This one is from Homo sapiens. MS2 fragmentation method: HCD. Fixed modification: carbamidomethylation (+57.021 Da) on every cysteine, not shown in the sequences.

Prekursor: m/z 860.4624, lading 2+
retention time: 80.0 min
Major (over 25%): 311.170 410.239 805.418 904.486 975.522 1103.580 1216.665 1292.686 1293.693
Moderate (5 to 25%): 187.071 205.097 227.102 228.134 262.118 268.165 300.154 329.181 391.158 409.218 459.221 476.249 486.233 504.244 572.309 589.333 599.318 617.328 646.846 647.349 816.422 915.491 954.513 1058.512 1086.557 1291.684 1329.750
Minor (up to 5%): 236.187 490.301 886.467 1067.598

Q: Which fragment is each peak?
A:
y3 +SFR	409.218
y7	805.418
y8 +V	904.486
y9 +A	975.522
y10 +Q	1103.580
y11 +L	1216.665
y12 +L	1329.750
b2 +GF	205.097
b3 +G	262.118
b4 +E	391.158
b5 +L	504.244
b6 +L	617.328
b8 +QA	816.422
b9 +V	915.491
y8-H2O	886.467
y10-NH3	1086.557
b5-H2O	486.233
b6-H2O	599.318
a5	476.249
a6	589.333
int(GE)	187.071
int(AVP)	268.165
int(GEL)	300.154

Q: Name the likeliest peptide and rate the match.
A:
1. GFGELLQAVPLADSFR (90%)